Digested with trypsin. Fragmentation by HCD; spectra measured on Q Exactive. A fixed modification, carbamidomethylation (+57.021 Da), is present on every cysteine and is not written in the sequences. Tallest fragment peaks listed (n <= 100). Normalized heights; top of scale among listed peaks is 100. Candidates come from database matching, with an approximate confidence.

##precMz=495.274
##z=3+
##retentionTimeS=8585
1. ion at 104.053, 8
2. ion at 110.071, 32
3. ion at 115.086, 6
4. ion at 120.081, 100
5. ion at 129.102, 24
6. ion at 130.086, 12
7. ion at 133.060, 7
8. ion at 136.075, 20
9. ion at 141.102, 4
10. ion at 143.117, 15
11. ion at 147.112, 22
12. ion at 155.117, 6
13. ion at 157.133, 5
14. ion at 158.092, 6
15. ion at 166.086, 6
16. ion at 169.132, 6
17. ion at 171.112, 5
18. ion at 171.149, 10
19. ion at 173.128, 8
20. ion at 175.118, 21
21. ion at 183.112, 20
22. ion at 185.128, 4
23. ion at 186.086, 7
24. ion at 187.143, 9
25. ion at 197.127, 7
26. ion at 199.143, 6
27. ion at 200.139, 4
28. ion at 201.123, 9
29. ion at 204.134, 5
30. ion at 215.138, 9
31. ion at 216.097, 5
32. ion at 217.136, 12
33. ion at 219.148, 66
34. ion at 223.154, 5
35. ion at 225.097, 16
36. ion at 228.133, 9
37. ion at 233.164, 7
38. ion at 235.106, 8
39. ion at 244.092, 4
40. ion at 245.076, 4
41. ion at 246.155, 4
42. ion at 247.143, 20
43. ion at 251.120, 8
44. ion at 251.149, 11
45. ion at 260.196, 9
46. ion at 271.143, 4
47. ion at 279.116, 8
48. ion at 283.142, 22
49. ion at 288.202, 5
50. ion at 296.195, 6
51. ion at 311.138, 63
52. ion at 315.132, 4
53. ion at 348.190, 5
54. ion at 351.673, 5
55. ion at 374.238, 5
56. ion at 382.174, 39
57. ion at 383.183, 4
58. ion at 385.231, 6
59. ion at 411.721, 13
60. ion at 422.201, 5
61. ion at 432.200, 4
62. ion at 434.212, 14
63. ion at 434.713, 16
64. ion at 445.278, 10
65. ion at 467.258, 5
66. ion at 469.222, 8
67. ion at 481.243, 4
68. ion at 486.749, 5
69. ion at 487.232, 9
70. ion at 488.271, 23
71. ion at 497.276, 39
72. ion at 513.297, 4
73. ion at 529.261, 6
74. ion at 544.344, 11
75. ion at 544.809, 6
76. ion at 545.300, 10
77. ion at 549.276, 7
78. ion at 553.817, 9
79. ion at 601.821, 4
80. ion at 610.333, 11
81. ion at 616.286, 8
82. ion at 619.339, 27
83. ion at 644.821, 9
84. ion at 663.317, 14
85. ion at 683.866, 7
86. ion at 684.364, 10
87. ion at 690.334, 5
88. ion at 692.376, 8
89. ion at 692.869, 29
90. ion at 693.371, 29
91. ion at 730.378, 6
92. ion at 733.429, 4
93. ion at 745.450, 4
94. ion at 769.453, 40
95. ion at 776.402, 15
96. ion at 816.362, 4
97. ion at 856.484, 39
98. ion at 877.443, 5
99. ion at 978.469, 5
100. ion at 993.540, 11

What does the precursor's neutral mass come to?
Neutral mass = 3 × (m/z − 1.00728) = 1482.800 Da.

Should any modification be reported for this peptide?
Modifications to report: none.

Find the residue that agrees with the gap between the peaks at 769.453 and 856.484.
For a gap of 87.031, the match is serine (S), with residue mass 87.032.

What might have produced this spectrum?
VFMLHSPQVANIK, probability 0.99

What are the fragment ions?
147.112 → y1+
260.196 → y2+
374.238 → y3+
445.278 → y4+
544.344 → y5+
769.453 → y7+
385.231 → y7++
856.484 → y8+
993.540 → y9+
497.276 → y9++
553.817 → y10++
619.339 → y11++
692.869 → y12++
247.143 → b2+
129.102 → y1-H2O+
130.086 → y1-NH3+
488.271 → y9-H2O++
544.809 → y10-H2O++
545.300 → y10-NH3++
610.333 → y11-H2O++
683.866 → y12-H2O++
684.364 → y12-NH3++
219.148 → a2+
143.117 → internal-VA-CO
158.092 → internal-AN-CO
171.112 → internal-VA
186.086 → internal-AN
200.139 → internal-QV-CO
223.154 → internal-LH-CO
225.097 → internal-HS
228.133 → internal-QV
251.120 → internal-FM-CO
251.149 → internal-LH
279.116 → internal-FM
469.222 → internal-MLHS
529.261 → internal-FMLH
104.053 → Imm-M
110.071 → Imm-H
120.081 → Imm-F
693.371 → y12++ 13C

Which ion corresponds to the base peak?
Peak m/z 120.081 -> Imm-F: the immonium ion of phenylalanine.

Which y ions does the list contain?
y1, y2, y3, y4, y5, y7, y8, y9, y10, y11 and y12.